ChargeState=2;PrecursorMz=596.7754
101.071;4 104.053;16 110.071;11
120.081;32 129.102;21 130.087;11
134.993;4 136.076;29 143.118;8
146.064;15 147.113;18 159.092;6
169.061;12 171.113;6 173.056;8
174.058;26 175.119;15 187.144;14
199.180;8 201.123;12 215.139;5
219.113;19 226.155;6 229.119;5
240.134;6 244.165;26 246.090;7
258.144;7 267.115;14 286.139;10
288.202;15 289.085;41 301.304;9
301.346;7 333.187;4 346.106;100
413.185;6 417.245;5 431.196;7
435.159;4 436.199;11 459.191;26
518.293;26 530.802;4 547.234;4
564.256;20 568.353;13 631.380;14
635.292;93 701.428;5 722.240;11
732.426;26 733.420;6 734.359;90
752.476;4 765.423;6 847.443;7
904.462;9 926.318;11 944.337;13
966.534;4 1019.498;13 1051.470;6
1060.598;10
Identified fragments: 175.119 (y_1 +R) | 333.187 (y_3 +SA) | 436.199 (y_4 +C) | 564.256 (y_5 +Q) | 635.292 (y_6 +A) | 734.359 (y_7 +V) | 847.443 (y_8 +L) | 904.462 (y_9 +G) | 1019.498 (y_10 +D) | 174.058 (b_1 +(+42.01)-M) | 289.085 (b_2 +D) | 346.106 (b_3 +G) | 459.191 (b_4 +L) | 547.234 (y_5-NH3) | 146.064 (a_1) | 431.196 (a_4) | 143.118 (int GL-CO) | 171.113 (int GL) | 173.056 (int DG) | 286.139 (int DGL) | 101.071 (imm. Q) | 104.053 (imm. M)
Hits:
1. (+42.01)-MDGLVAQCSAR (prob. 99%)
Mods: acetylation on the N-terminus | Formula: C47H81N15O17S2 | Calculated monoisotopic mass: 1191.5376 Da | Mass error: -1.2 ppm | Matched intensity: 53% | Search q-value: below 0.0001 | Species: Mus musculus | Observed mass: 1191.536 Da

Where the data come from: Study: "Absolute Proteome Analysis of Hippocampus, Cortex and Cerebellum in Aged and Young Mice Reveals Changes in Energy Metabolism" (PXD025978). The sample derives from Mus musculus. The enzyme used for digestion was trypsin. MS2 spectra: HCD, acquired on Q Exactive HF.